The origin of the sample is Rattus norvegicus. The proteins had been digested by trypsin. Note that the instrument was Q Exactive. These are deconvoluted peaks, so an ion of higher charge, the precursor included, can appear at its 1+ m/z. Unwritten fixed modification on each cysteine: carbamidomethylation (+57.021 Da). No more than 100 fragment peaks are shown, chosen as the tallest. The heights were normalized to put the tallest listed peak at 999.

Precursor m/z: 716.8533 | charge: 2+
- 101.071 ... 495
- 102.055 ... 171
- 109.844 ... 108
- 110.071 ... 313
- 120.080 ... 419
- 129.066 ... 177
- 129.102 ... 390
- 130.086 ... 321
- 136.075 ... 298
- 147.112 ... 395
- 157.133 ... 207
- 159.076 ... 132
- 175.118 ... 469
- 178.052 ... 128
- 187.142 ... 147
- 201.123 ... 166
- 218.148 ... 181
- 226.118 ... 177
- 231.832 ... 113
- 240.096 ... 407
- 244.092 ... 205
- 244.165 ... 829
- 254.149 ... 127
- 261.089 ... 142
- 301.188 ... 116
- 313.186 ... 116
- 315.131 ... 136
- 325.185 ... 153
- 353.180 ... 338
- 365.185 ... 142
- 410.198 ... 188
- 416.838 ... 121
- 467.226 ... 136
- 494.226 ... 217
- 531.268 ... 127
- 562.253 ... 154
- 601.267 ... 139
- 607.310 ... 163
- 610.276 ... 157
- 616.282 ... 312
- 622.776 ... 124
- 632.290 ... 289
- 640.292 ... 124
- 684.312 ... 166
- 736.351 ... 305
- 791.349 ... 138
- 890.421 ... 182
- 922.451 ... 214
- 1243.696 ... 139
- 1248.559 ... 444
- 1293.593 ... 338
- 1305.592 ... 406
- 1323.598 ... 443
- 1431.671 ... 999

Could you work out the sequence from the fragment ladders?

Precursor at m/z 716.8533 and 2+, hence neutral mass 1431.692 Da.

Reading from the C-terminal end, the y series starts at water plus a proton (19.018):
y1 147.112: +128.094 = K
y2 218.148: +71.036 = A
y3 365.185: +147.037 = M(+15.99)
y4 494.226: +129.041 = E
y5 607.310: +113.084 = L/I
y6 736.351: +129.041 = E
y8 922.451: +186.100 = possibly S + V
Final y -> MH+: 510.25 = unidentified residues

The b ions, taken from the N-terminus, build up from a proton (1.007):
b? 240.096: +239.089 = unidentified residues
b? 353.180: +113.084 = L/I
b? 410.198: +57.018 = G

The complement of y 922.451 lies 101.06 from b 410.198: T

Together the steps give [gap 239.089]LGT[gap 186.100]ELEM(+15.99)AK, with each open stretch written as its mass. Read L as L or I.

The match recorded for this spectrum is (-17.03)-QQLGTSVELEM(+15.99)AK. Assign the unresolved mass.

- (-17.03)-QQ: calculated 239.091, observed 239.089
- SV: calculated 186.100, observed 186.100
The whole peptide comes to 1431.692 Da, against 1431.692 measured.

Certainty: 99%
Peak identities: 101.071 (Q immonium); 102.055 (E immonium); 129.102 (y1-H2O); 130.086 (y1-NH3); 147.112 (y1); 201.123 (y2-NH3); 218.148 (y2); 240.096 (b2); 301.188 (y3-CH4SO); 325.185 (a3); 353.180 (b3); 365.185 (y3); 410.198 (b4); 494.226 (y4); 607.310 (y5); 736.351 (y6); 922.451 (y8)